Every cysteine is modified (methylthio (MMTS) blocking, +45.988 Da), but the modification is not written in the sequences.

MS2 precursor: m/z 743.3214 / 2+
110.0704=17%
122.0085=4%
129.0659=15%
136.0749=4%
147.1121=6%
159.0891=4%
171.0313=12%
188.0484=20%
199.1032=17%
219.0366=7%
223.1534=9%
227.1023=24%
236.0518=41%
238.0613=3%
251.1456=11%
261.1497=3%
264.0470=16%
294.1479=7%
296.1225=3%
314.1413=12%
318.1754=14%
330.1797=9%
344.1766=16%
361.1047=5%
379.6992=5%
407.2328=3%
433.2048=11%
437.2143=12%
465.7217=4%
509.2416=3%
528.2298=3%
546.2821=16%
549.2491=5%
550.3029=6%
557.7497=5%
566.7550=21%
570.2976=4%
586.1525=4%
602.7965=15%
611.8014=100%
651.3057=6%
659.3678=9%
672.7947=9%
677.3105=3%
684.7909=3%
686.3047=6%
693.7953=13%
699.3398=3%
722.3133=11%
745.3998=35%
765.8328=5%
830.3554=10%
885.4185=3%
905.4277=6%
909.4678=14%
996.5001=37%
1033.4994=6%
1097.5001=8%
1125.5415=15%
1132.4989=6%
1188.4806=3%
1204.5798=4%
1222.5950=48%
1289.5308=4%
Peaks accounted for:
147.1121	y1
318.1754	y3
433.2048	y4
546.2821	y5
659.3678	y6
909.4678	y8
996.5001	y9
1125.5415	y10
1222.5950	y11
611.8014	y11²⁺
686.3047	y12²⁺
264.0470	b2
1204.5798	y11-H2O
602.7965	y11-H2O²⁺
236.0518	a2
227.1023	internal-PE
677.3105	internal-PESYSI
136.0749	Imm-Y
Proposed sequence: NCPESYSILDGNK
Estimated probability: 99%
Alternative assignments: none
Modified residues: only the fixed ones
Chemical formula: C61H96N16O23S2
Precursor error: +0.5 ppm
Bonds covered: 10 of 12
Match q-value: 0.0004
Specificity: one end was not made by the enzyme

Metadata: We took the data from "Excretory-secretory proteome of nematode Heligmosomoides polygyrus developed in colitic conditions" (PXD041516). Sampled organism(s): Heligmosomoides polygyrus bakeri. Sample conditions: material: excretory-secretory products; time: L4 stage (6 days post infection). The protease used was trypsin. The mass spectrometer was LTQ Orbitrap Elite.